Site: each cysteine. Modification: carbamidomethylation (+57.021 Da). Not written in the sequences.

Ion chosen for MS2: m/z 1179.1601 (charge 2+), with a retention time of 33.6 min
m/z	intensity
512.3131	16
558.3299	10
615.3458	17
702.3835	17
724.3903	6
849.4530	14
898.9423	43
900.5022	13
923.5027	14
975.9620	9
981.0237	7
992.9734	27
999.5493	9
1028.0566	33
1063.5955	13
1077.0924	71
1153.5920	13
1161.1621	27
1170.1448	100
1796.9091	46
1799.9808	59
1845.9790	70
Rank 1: VGLKNPN[Deamidated]RPIASFIFSGPTGVGK
Reliability: 85%
Modified residues: deamidation on N7
Molecular formula: C108H173N29O30
Calculated mass: 2356.2903 Da
Share of listed intensity explained: 60%
Bond coverage: 8 of 22
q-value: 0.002
Observed mass: 2356.306 Da
Residues whose order the peaks leave open: V1-N5, P6-N7, R8-I14, P18-T19, V21-K23
Ions assigned:
512.3131	16	b5
558.3299	10	y6
615.3458	17	y7
702.3835	17	y8
724.3903	6	b7
849.4530	14	y9
898.9423	43	n/a
900.5022	13	b17 2+
923.5027	14	y18 2+
975.9620	9	n/a
981.0237	7	n/a
992.9734	27	n/a
999.5493	9	b19 2+
1028.0566	33	b20 2+
1063.5955	13	n/a
1077.0924	71	n/a
1153.5920	13	n/a
1161.1621	27	n/a
1170.1448	100	prec-H2O 2+
1796.9091	46	n/a
1799.9808	59	b17
1845.9790	70	y18

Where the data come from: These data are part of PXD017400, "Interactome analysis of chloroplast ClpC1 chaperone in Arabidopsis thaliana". Species of origin: Arabidopsis thaliana. Experimental condition: material: rosette leaf, StrepTactin affinity eluate. enzyme=trypsin. Instrument for these spectra: Q Exactive.